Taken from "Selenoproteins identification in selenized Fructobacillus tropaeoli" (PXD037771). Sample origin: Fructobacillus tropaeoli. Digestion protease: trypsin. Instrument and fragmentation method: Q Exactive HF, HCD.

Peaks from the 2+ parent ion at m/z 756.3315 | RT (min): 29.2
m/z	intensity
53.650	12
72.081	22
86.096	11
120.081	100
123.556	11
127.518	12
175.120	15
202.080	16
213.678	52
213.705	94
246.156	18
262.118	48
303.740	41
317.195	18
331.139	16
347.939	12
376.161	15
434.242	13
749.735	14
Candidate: GGFNSVDGGQM[+15.9949]EAAR (prob. 0.90)
Modifications: oxidation on M11; Chemical formula: C60H94N20O24S; Mass error: +0.9 ppm; Matched intensity: 47%; Bonds covered: 5 of 14; From protein: Glutamine-binding protein/glutamine transport system permease (FTRO_0060550, A0A3F3HFX7); Precursor neutral mass: 1510.648 Da; Stretches of unproven order: G1-F3, S5-E12
Fragment annotation:
m/z 120.081: immonium F
m/z 262.118: b3
m/z 72.081: immonium V
m/z 246.156: y2
m/z 317.195: y3
m/z 202.080: internal NS
m/z 175.120: y1
m/z 376.161: b4